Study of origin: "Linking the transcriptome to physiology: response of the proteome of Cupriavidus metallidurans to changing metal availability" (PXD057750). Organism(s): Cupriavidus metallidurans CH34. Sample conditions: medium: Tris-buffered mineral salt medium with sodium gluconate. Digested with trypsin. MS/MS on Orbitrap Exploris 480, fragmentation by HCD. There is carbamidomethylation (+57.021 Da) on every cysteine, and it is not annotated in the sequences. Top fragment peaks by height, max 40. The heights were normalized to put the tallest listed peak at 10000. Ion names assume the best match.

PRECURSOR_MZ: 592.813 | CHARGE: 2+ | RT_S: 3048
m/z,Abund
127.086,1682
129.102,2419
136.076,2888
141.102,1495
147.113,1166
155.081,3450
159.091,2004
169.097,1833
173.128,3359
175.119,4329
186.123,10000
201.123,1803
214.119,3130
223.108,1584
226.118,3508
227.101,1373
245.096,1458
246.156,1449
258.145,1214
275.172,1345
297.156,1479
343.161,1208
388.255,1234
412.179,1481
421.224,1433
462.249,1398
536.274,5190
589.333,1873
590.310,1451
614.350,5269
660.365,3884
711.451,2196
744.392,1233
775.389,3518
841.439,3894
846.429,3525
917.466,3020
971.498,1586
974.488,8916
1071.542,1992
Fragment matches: 175.119 = y1, 226.118 = int PGA, 297.156 = int PGAA, 412.179 = int PGAAD, 536.274 = y11(2+), 589.333 = y5, 660.365 = y6, 775.389 = y7, 846.429 = y8, 917.466 = y9, 974.488 = y10, 1071.542 = y11
Best hit: IPGAADAATLER
How sure: 0.90
Monoisotopic mass: 1183.6197 Da; Taxon: Cupriavidus metallidurans